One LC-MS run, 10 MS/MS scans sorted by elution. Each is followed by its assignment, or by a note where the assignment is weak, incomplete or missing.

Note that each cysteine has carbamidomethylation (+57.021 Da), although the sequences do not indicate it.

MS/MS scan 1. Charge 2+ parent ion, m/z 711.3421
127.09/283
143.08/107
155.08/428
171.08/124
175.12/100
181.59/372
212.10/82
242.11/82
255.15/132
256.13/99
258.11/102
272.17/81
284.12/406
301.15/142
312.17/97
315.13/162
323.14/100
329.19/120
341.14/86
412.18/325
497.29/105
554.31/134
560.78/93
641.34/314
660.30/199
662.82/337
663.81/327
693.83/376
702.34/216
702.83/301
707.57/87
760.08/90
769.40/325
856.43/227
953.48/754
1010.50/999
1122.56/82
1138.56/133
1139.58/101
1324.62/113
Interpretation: PGEQGPSGASGPAGPR
Match confidence: 99%
Alternative assignments: -
Fragment annotation: 127.09 = a_2, 155.08 = b_2, 175.12 = y_1, 242.11 = GPS internal, 255.15 = y_2-NH3, 256.13 = a_3, 258.11 = EQ internal, 272.17 = y_2, 284.12 = b_3, 312.17 = y_3-NH3, 315.13 = GEQ internal, 329.19 = y_3, 412.18 = b_4, 497.29 = y_5, 554.31 = y_6, 560.78 = y_13-H2O 2+, 641.34 = y_7, 662.82 = y_15 2+, 702.34 = precursor-H2O 2+, 702.83 = precursor-NH3 2+, 769.40 = y_9, 856.43 = y_10, 953.48 = y_11, 1010.50 = y_12, 1138.56 = y_13, 1324.62 = y_15

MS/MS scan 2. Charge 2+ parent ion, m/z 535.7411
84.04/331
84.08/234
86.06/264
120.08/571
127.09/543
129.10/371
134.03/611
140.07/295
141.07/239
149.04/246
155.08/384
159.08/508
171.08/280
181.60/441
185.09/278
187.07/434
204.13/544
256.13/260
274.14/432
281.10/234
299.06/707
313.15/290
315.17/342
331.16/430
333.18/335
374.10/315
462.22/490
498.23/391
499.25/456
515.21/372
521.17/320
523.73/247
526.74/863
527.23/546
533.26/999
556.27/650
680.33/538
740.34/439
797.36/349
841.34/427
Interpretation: GESGPSGPAGPTG
Match confidence: 85%
Alternative assignments: -
Fragment annotation: 84.04 = imm(E-H2O), 159.08 = a_2, 187.07 = b_2, 256.13 = y_3-H2O, 274.14 = y_3, 313.15 = y_4-H2O, 331.16 = y_4, 499.25 = y_6, 515.21 = b_6, 526.74 = precursor-H2O 2+, 527.23 = precursor-NH3 2+, 556.27 = y_7

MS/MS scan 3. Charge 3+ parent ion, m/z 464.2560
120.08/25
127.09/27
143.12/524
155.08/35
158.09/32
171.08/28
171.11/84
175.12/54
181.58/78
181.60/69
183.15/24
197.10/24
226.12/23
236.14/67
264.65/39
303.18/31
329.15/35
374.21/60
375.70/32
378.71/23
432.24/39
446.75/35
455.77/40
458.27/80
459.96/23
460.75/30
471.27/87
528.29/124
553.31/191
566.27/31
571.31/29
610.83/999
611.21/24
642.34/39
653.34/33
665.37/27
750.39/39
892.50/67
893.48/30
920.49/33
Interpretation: GIDGRPGPIGPAGAR
Match confidence: 99%
Alternative assignments: -
Fragment annotation: 127.09 = PG-CO internal, 143.12 = a_2, 155.08 = PG internal, 158.09 = y_1-NH3, 171.11 = b_2, 175.12 = y_1, 226.12 = GPA internal, 236.14 = y_5 2+, 264.65 = y_6 2+, 303.18 = y_3, 329.15 = DGR internal, 374.21 = y_4, 375.70 = b_8 2+, 432.24 = b_9 2+, 446.75 = y_10 2+, 460.75 = b_10 2+, 471.27 = y_5, 528.29 = y_6, 553.31 = y_12 2+, 610.83 = y_13 2+, 653.34 = b_7, 750.39 = b_8, 892.50 = y_10, 920.49 = b_10

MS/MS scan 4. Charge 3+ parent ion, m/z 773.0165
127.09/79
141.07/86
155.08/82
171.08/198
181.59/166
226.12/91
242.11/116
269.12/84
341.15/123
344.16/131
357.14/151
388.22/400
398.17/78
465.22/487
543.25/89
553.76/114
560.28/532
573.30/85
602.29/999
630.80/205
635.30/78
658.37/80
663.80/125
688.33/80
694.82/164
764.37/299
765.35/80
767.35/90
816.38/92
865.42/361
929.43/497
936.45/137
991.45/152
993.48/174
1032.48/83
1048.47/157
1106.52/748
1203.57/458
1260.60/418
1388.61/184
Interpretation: unassigned

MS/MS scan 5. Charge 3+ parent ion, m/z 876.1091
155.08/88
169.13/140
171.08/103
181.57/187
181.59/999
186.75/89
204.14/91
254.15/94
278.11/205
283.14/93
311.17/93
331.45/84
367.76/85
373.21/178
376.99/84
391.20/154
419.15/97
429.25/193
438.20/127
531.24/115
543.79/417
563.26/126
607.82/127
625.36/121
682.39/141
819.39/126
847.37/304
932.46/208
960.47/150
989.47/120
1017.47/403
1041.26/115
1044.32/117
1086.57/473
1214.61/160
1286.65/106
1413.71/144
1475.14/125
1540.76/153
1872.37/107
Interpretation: GERGYP[Oxidation]GNIGPVGAAGAP[Oxidation]GPHGPVGPAGK
Match confidence: 35%
Alternative assignments: -
Fragment annotation: 155.08 = GP internal, 171.08 = P[Oxidation]G internal, 204.14 = y_2, 254.15 = GPV internal, 283.14 = GPAG internal, 311.17 = GPVG internal, 429.25 = y_5, 543.79 = y_12 2+, 563.26 = b_5, 607.82 = y_14 2+, 625.36 = y_7, 682.39 = y_8, 847.37 = b_8, 932.46 = a_9, 960.47 = b_9, 1017.47 = b_10, 1086.57 = y_12, 1214.61 = y_14, 1413.71 = y_17, 1540.76 = b_17

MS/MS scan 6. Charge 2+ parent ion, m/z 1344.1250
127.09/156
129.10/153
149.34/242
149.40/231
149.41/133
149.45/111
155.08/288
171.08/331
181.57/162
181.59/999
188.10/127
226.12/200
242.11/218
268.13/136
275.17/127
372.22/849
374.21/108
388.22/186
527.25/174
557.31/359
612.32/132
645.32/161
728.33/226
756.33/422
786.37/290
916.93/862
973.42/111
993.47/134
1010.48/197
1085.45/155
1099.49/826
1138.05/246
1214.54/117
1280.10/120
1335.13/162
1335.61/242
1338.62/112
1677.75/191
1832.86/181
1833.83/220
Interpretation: GAP[Oxidation]GDRGEPGPP[Oxidation]GPAGFAGPP[Oxidation]GADGQPGAK
Match confidence: 20%
Alternative assignments: GAP[Oxidation]GDRGEP[Oxidation]GPPGPAGFAGPP[Oxidation]GADGQPGAK, 15%
Fragment annotation, assuming the first: 129.10 = y_1-H2O, 226.12 = GPA internal, 242.11 = b_3, 268.13 = GPP[Oxidation] internal, 275.17 = y_3, 372.22 = y_4, 557.31 = y_6, 728.33 = a_8, 756.33 = b_8, 993.47 = y_11-NH3, 1280.10 = y_28 2+, 1335.61 = precursor-NH3 2+, 1677.75 = b_19

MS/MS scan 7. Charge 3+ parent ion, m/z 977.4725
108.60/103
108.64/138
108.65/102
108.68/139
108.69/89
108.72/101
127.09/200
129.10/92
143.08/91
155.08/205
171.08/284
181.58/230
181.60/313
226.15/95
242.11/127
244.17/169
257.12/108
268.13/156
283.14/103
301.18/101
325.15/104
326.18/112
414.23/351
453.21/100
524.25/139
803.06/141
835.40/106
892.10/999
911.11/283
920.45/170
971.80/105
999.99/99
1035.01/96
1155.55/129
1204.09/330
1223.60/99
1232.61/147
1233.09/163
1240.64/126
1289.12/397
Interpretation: GAAGPP[Oxidation]GPP[Oxidation]GAAGTP[Oxidation]GLQGMP[Oxidation]GERGGLGSP[Oxidation]GPK
Match confidence: 35%
Alternative assignments: GAAGPP[Oxidation]GPP[Oxidation]GAAGTPGLQGM[Oxidation]P[Oxidation]GERGGLGSP[Oxidation]GPK, 5%
Fragment annotation, assuming the first: 129.10 = y_1-H2O, 226.15 = y_2-H2O, 242.11 = P[Oxidation]GA internal, 244.17 = y_2, 257.12 = b_4, 268.13 = GPP[Oxidation] internal, 301.18 = y_3, 325.15 = GPP[Oxidation]G internal, 414.23 = y_4, 524.25 = b_7, 911.11 = y_30 3+, 920.45 = y_19 2+, 971.80 = precursor-NH3 3+, 1035.01 = y_22 2+, 1155.55 = y_25 2+, 1204.09 = y_26 2+, 1223.60 = y_13-NH3, 1232.61 = y_27 2+, 1240.64 = y_13, 1289.12 = y_28 2+

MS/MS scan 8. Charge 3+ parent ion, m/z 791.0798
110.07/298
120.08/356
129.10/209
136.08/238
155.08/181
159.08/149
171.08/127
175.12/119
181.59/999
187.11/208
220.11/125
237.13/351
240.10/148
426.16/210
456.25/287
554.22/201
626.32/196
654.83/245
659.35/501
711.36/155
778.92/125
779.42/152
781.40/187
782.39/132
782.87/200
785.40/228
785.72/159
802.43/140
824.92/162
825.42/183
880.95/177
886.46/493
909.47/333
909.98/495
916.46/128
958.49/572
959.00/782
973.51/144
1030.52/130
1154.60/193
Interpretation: GEVGLPGLSGPVGPPGNPGAN[Deamidated]GLTGAK
Match confidence: 75%
Alternative assignments: -
Fragment annotation: 129.10 = y_1-H2O, 159.08 = a_2, 456.25 = b_5, 626.32 = y_14 2+, 654.83 = y_15 2+, 781.40 = y_18 2+, 785.40 = precursor-NH3 3+, 824.92 = y_19 2+, 825.42 = y_19 2+ isotope, 886.46 = y_10, 909.98 = y_21 2+, 958.49 = y_22 2+, 959.00 = y_22 2+ isotope

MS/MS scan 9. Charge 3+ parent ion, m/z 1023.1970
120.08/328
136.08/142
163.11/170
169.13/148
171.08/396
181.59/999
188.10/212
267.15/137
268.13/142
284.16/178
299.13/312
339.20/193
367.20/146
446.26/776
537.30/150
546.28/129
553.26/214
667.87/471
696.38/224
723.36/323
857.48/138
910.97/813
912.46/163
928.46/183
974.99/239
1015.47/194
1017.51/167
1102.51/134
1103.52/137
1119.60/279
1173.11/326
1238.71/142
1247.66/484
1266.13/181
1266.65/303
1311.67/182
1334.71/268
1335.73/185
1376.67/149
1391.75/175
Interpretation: GIP[Oxidation]GPVGEP[Oxidation]GLLGAP[Oxidation]GQMGPP[Oxidation]GPLGP[Oxidation]SGLP[Oxidation]GLK
Match confidence: 35%
Alternative assignments: -
Fragment annotation: 171.08 = P[Oxidation]G internal, 268.13 = P[Oxidation]GP internal, 284.16 = b_3, 299.13 = P[Oxidation]GQ internal, 367.20 = P[Oxidation]GPV internal, 537.30 = b_6, 553.26 = P[Oxidation]GPVGE internal, 667.87 = y_14 2+, 696.38 = y_15 2+, 723.36 = b_8, 857.48 = y_9, 910.97 = y_19 2+, 974.99 = y_21 2+, 1017.51 = precursor-NH3 3+, 1119.60 = b_12, 1173.11 = y_25 2+, 1247.66 = b_14, 1266.13 = y_27 2+, 1334.71 = y_14, 1391.75 = y_15

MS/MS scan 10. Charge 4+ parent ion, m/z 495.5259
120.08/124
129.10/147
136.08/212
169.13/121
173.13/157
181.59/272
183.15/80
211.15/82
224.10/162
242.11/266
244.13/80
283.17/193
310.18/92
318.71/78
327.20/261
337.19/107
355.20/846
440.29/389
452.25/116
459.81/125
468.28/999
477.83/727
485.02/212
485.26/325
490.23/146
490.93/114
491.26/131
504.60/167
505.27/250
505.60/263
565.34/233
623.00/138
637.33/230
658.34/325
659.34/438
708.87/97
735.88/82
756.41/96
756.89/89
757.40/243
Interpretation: LPSGLPVSLLTLYLDNNK plus a sodium ion in place of a proton (+21.982 Da), site not determined
Match confidence: 40%
Alternative assignments: -
Fragment annotation: 129.10 = y_1-H2O, 136.08 = imm(Y), 183.15 = a_2, 211.15 = b_2, 224.10 = PSG-H2O internal, 242.11 = PSG internal, 244.13 = y_2-NH3, 327.20 = a_4, 337.19 = b_4-H2O, 355.20 = b_4, 440.29 = a_5, 468.28 = b_5, 565.34 = b_6, 658.34 = y_11 2+, 756.41 = y_13 2+

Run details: The material is from Homo sapiens. Conditions of this sample: material: sural nerve tissue, fresh frozen; extract: 8 M urea, Bioruptor sonication. The peptides result from digestion with trypsin. Instrument used: Orbitrap Eclipse. Fragmentation used: HCD.